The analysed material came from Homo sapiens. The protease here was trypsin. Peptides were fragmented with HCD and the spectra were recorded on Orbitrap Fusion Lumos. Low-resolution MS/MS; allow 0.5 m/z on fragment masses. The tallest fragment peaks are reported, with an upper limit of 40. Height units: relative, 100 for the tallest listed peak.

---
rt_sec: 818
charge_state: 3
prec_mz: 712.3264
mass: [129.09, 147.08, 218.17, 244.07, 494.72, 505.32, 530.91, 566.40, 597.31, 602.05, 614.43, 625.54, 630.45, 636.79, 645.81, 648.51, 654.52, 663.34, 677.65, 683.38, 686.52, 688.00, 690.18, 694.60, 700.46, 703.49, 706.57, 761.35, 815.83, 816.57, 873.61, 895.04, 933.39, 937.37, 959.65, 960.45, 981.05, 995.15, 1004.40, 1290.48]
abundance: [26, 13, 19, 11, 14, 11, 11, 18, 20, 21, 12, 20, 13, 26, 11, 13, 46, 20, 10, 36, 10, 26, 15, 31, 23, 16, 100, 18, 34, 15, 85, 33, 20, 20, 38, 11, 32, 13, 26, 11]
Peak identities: y1-H2O at 129.09, y1 at 147.08, y2 at 218.17, b3-H2O at 244.07, b5 at 505.32, b10++ at 530.91, b11++ at 566.40, b18+++ at 597.31, b12++ at 602.05, y18+++ at 625.54, b13++ at 630.45, y13-H2O++ at 636.79, y13++ at 645.81, y19+++ at 654.52, y20+++ at 683.38, b14++ at 688.00, y14++ at 694.60, precursor-H2O+++ at 706.57, y7 at 761.35, y16++ at 815.83, y17++ at 873.61, b18++ at 895.04, y9 at 933.39, y18++ at 937.37, b19++ at 959.65, y19++ at 981.05, b20++ at 995.15, y10 at 1004.40, y13 at 1290.48
Best candidate: SSSKDSRPSQAAGDNQGDEAK
Certainty: 99%
Modified residues: none
Molecular formula: C82H135N29O38
Calculated monoisotopic mass: 2133.9523 Da
Precursor mass error: +2.4 ppm
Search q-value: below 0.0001
Protein's organism: Homo sapiens
Observed mass: 2133.957 Da
Order not fixed by the main ion series: S6-R7, S9-Q10, N15-D18